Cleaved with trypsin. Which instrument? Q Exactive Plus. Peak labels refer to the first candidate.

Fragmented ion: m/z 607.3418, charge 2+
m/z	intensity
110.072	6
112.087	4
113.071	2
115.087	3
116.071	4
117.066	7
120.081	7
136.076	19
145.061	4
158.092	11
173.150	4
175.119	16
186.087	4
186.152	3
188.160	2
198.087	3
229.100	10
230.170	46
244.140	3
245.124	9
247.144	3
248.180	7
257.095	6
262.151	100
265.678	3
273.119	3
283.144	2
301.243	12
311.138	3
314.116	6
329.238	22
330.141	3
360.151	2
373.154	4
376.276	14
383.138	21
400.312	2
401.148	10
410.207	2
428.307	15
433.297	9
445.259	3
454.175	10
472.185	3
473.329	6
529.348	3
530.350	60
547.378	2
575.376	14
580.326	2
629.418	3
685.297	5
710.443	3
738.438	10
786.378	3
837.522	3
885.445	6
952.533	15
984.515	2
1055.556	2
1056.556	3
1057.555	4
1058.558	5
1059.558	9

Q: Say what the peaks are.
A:
175.119 → y1
262.151 → y2
786.378 → y6
885.445 → y7
329.238 → b1
428.307 → b2
575.376 → b3
738.438 → b4
952.533 → b6
158.092 → y1-NH3
244.140 → y2-H2O
245.124 → y2-NH3
360.151 → y3-NH3
301.243 → a1
400.312 → a2
547.378 → a3
710.443 → a4
247.144 → int. VF
283.144 → int. FY-CO
311.138 → int. FY
410.207 → int. VFY
112.087 → immonium R-NH3
120.081 → immonium F
136.076 → immonium Y
230.170 → tag ion

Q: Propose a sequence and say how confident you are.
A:
* [+229.1629]-VVFYVDSR [0.99]

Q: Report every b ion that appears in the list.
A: b1, b2, b3, b4 and b6.

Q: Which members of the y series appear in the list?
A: y1, y2, y6 and y7.

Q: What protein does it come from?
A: Complement component C7 (C7, A0A8P0T2K7), residues 315 to 322; the same sequence is also encoded elsewhere (other genes: 7).

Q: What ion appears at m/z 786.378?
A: The ion at m/z 786.378 is y6, corresponding to the last 6 residues (FYVDSR), charge 1+.